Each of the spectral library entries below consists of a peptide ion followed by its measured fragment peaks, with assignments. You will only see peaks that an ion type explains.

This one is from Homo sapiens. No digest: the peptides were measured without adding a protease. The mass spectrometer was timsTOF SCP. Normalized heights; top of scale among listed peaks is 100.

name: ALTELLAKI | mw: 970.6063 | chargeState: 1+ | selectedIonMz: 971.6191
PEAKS
m/z: 260.20; rel: 4; id: y2
m/z: 344.18; rel: 8; id: internal-LTE
m/z: 397.21; rel: 24; id: b4-H2O
m/z: 415.22; rel: 40; id: b4
m/z: 426.31; rel: 16; id: y4-H2O
m/z: 427.26; rel: 5; id: internal-ELLA
m/z: 444.32; rel: 18; id: y4
m/z: 500.31; rel: 14; id: a5
m/z: 510.29; rel: 28; id: b5-H2O
m/z: 528.30; rel: 100; id: b5
m/z: 557.41; rel: 5; id: y5
m/z: 613.40; rel: 18; id: a6
m/z: 623.38; rel: 19; id: b6-H2O
m/z: 624.37; rel: 6; id: b6-H2O+i
m/z: 641.39; rel: 35; id: b6
m/z: 694.41; rel: 24; id: b7-H2O
m/z: 712.43; rel: 23; id: b7
Reliability: confident

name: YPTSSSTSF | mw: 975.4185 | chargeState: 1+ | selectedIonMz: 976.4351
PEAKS
m/z: 362.18; rel: 34; id: b3
m/z: 423.19; rel: 12; id: y4-H2O
m/z: 449.20; rel: 45; id: b4
m/z: 508.23; rel: 37; id: a5
m/z: 518.23; rel: 48; id: b5-H2O
m/z: 536.23; rel: 75; id: b5
m/z: 605.25; rel: 37; id: b6-H2O
m/z: 615.26; rel: 18; id: y6
m/z: 623.27; rel: 45; id: b6
m/z: 696.33; rel: 26; id: a7
m/z: 706.30; rel: 81; id: b7-H2O
m/z: 724.32; rel: 100; id: b7
m/z: 783.35; rel: 21; id: a8
m/z: 811.35; rel: 37; id: b8
m/z: 813.37; rel: 79; id: y8
m/z: 958.42; rel: 20; id: precursor-H2O
Reliability: confident